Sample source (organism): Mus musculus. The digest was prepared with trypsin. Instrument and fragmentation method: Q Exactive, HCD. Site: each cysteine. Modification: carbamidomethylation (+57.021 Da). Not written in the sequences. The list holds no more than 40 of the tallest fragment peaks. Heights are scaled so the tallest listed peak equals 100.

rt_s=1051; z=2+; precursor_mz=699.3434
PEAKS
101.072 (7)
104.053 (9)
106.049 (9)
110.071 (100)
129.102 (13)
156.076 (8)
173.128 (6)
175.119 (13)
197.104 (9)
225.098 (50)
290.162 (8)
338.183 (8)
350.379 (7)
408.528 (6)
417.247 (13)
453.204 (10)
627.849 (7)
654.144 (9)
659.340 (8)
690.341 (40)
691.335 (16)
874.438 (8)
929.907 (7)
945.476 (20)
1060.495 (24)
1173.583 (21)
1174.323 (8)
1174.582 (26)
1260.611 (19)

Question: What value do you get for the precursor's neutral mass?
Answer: Result 1396.672 Da; calc: (m/z − 1.00728) × 2.

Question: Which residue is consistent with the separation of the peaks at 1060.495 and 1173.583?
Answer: The interval measures 113.088 and matches leucine or isoleucine (L/I), residue mass 113.084.

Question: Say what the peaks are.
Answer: y1 +R 175.119 | y7 659.340 | y9 +SQ 874.438 | y10 +A 945.476 | y11 +D 1060.495 | y12 +L 1173.583 | y13 +S 1260.611 | b2 +HS 225.098 | b3 +L 338.183 | b4 +D 453.204 | a2 197.104 | p-H2O++ 690.341 | imm Q 101.072 | imm H 110.071 | y12 M+1 1174.582

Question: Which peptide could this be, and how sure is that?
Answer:
- HSLDASQGTATGPR 0.99

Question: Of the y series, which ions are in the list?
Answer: y1, y7, y9, y10, y11, y12 and y13.

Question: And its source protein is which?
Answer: Pyruvate dehydrogenase protein X component, mitochondrial (Pdhx, Q8BKZ9), residues 195 to 208.

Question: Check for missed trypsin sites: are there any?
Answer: Missed cleavages: none.

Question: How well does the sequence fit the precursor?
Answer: From the calculated m/z, 699.3420, an error of +2.0 ppm follows.